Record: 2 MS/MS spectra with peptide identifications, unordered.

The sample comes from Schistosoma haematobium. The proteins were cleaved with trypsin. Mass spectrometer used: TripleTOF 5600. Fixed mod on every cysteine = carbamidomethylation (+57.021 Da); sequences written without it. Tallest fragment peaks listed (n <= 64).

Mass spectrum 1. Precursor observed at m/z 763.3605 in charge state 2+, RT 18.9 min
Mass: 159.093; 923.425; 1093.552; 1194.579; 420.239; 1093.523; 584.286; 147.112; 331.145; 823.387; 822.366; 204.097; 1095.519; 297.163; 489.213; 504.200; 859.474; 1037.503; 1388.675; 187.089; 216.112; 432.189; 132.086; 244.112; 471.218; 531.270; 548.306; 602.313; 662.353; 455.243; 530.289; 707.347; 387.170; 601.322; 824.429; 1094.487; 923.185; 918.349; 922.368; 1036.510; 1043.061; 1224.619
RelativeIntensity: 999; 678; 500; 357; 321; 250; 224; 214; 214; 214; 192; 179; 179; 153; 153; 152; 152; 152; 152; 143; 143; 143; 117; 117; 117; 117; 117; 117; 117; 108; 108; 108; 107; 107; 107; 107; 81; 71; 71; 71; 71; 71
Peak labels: y1 (147.112), imm. W (159.093), int GW (244.112), b3 (331.145), y3 (420.239), b4 (432.189), b5-18 (471.218), b5 (489.213), int TCNQ (504.200), y4-18 (530.289), y4-17 (531.270), y4 (548.306), b6-18 (584.286), b6 (602.313), y5 (662.353), y6 (822.366), y7 (923.425), y8 (1036.510), y8 13C (1037.503), y9 (1093.523), y10 (1194.579)
First choice: SGWTGITCNQCIK with an M+1 precursor (0.99)
PTMs: only the fixed ones

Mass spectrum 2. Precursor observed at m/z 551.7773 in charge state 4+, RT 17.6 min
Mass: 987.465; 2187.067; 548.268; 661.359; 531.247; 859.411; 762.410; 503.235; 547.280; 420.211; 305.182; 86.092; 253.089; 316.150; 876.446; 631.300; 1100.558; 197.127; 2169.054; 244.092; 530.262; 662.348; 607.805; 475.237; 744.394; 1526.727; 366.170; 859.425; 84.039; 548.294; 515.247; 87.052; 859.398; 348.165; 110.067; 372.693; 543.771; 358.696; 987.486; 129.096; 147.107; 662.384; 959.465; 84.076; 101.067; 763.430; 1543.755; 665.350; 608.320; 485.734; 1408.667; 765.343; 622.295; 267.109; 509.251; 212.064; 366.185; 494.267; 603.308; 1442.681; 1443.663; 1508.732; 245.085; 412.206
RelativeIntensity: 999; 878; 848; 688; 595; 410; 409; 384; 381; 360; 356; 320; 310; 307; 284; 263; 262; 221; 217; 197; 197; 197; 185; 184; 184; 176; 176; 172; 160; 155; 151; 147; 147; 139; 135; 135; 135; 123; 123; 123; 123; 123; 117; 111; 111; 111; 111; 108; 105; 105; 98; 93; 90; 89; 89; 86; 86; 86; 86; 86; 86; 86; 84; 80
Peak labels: a1 (110.067), int DQ (244.092), b2 (253.089), y3 (305.182), b5^2 (316.150), b3-18 (348.165), b3 (366.185), b6^2 (372.693), y4 (420.211), a4 (475.237), b8-17^2 (485.734), b4 (503.235), b13^3 (515.247), y5-18 (530.262), y5-17 (531.247), y10-18^2 (543.771), prec-18^4 (547.280), y5 (548.268), a5 (603.308), b10^2 (607.805), b5 (631.300), y6 (661.359), b6 (744.394), y7 (762.410), b7 (859.411), y8 (876.446), a8 (959.465), b8 (987.465), b9 (1100.558), b12 (1442.681), y13-17 (1443.663), b13-17 (1526.727), b13 (1543.755)
First choice: HDLHQIDQINNNTIQN[+0.9840]GTK (0.99)
PTMs: deamidation on N16